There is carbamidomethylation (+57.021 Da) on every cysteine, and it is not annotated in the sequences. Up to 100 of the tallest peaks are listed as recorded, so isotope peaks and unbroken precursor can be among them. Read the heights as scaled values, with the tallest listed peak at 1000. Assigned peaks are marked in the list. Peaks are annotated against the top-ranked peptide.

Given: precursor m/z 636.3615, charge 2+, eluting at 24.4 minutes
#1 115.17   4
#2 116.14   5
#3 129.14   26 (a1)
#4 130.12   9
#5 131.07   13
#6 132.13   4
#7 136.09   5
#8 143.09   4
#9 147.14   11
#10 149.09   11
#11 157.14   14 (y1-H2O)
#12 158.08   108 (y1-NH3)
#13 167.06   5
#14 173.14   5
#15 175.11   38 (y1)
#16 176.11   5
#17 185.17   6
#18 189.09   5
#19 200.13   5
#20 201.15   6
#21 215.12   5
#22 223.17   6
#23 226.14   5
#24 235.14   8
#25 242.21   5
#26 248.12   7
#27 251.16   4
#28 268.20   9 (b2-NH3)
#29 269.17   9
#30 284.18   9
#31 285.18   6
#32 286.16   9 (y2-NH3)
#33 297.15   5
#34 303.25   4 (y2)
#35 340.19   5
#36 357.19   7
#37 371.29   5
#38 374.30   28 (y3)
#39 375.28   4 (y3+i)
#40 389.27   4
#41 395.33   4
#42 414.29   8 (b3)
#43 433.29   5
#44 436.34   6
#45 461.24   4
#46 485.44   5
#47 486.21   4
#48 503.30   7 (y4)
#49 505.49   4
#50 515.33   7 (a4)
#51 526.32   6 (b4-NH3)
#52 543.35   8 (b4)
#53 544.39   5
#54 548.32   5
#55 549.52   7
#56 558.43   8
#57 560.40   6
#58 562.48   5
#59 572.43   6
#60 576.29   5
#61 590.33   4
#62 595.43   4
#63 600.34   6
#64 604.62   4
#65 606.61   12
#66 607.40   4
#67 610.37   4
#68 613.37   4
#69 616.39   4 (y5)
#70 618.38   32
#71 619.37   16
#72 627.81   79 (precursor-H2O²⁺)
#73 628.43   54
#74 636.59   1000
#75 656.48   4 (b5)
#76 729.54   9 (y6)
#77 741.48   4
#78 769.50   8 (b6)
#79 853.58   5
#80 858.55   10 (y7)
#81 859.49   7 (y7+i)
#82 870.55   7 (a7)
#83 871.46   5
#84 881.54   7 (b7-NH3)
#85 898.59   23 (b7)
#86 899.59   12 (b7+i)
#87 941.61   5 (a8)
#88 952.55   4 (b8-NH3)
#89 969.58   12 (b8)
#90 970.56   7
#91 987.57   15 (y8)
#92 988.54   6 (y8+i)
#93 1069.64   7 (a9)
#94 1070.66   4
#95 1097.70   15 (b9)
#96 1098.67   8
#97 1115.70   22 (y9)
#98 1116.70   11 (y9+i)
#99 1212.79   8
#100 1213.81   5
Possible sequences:
- RKEELLEAQR 0.99
Precursor mass error: +7.1 ppm; Intensity explained: 27%; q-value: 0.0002; Source protein: Radial spoke protein 3, putative (Tb11.47.0034, Q387D7); Location: 215-224; Measured neutral mass: 1270.708 Da

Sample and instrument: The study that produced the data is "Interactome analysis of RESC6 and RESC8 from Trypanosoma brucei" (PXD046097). The sample is from Trypanosoma brucei. Conditions of this sample: strain: procyclic form 29-13; material: mitochondrial extract; extract: streptavidin pulldown of biotinylated proteins; genotype: RESC8-TurboID, RESC14 RNAi. Protease used: trypsin. Acquisition: HCD on Orbitrap Fusion Lumos. The fragment scans are low resolution (about ±0.5 m/z).